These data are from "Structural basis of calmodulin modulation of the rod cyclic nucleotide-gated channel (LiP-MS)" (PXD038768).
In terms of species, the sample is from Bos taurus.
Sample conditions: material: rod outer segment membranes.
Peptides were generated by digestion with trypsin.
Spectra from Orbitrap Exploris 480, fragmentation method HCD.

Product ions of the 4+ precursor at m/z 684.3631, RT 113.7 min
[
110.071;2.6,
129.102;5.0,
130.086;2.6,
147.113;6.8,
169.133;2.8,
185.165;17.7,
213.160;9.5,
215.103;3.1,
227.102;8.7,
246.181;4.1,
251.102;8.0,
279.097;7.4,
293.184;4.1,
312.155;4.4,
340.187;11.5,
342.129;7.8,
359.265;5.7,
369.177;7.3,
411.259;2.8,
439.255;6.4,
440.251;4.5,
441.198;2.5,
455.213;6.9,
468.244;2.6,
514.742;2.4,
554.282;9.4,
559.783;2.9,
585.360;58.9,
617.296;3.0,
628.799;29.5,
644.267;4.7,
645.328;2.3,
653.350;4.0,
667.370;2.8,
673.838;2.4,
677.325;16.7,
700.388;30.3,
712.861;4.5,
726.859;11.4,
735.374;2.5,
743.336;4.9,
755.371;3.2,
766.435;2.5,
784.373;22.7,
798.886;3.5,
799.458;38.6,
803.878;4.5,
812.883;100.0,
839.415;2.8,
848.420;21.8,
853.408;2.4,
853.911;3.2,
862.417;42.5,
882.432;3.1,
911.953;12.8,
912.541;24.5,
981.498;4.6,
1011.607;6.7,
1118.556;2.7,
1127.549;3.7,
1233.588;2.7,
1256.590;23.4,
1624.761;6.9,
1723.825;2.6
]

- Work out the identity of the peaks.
  147.113 y1 +K; 246.181 y2 +V; 359.265 y3 +L; 585.360 y5 +PE; 293.184 y5(2+); 700.388 y6 +D; 799.458 y7 +V; 912.541 y8 +L; 1011.607 y9 +V; 279.097 b2 +DY; 644.267 b5 +IDH; 743.336 b6 +V; 514.742 b8(2+) +ER; 1127.549 b9 +V; 1256.590 b10 +E; 628.799 b10(2+); 677.325 b11(2+) +P; 726.859 b12(2+) +V; 784.373 b13(2+) +D; 1624.761 b14 +G; 812.883 b14(2+); 1723.825 b15 +V; 862.417 b15(2+); 911.953 b16(2+) +V; 129.102 y1-H2O; 130.086 y1-NH3; 803.878 b14-H2O(2+); 853.408 b15-H2O(2+); 853.911 b15-NH3(2+); 251.102 a2; 185.165 internal-VL-CO; 213.160 internal-VL; 215.103 internal-VD; 227.102 internal-EP; 312.155 internal-PVD; 340.187 internal-PEL; 342.129 internal-DPE; 369.177 internal-PVDG; 439.255 internal-PELV; 441.198 internal-EPVD; 455.213 internal-DPEL; 468.244 internal-PVDGV; 110.071 H immonium

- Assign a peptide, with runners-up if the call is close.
  * DYIDHVERVEPVDGVVLVDPELVK - 99%

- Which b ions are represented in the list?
  b2, b5, b6, b8, b9, b10, b11, b12, b13, b14, b15 and b16.

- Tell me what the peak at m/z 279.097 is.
  The signal at m/z 279.097 corresponds to b2, namely the first 2 residues (DY), charge 1+.

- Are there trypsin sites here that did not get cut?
  Total missed: 1 (after R8).